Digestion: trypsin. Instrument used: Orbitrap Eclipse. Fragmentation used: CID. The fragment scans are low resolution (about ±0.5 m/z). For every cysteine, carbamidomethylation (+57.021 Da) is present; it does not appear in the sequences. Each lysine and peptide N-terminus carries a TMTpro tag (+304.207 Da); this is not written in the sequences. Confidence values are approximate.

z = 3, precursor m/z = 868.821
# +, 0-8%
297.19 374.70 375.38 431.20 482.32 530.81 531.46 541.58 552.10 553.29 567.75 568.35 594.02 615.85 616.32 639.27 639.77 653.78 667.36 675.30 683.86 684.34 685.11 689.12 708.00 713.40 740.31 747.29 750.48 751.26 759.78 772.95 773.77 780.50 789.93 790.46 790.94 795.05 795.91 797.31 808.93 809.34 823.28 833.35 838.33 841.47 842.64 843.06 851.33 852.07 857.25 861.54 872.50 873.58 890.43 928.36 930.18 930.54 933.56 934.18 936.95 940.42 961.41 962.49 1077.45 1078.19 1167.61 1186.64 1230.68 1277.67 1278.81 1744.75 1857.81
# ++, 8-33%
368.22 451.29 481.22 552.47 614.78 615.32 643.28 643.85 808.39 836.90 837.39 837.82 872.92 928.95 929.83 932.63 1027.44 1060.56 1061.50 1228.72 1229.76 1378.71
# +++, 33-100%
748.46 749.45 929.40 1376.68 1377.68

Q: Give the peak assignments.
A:
y(4)	748.46
b(15)++	929.40
y(4) M+1	749.45
b(10)	1376.68
y(9)	1228.72
b(13)++	837.39
y(9)++	615.32
b(6)++	481.22
y(9) M+1	1229.76
b(7)	1060.56
b(7) M+1	1061.50
b(14)++	872.92
y(1)	451.29
y(2)	552.47
y(6)	932.63
b(17)++	1027.44
y(5)	861.54
b(6)	961.41
y(6) M+1	933.56
y(2) M+1	553.29
y(4)++	374.70
b(6) M+1	962.49
y(12)++	772.95
b(5)	890.43
b(9)	1277.67
b(9) M+1	1278.81
b(9)++	639.27

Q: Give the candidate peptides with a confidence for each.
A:
- EAWAQAVGCVPQAALPVTK [almost certain]

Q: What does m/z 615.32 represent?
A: That's y(9)++ at m/z 615.32, in other words the last 9 residues (PQAALPVTK), charge 2+.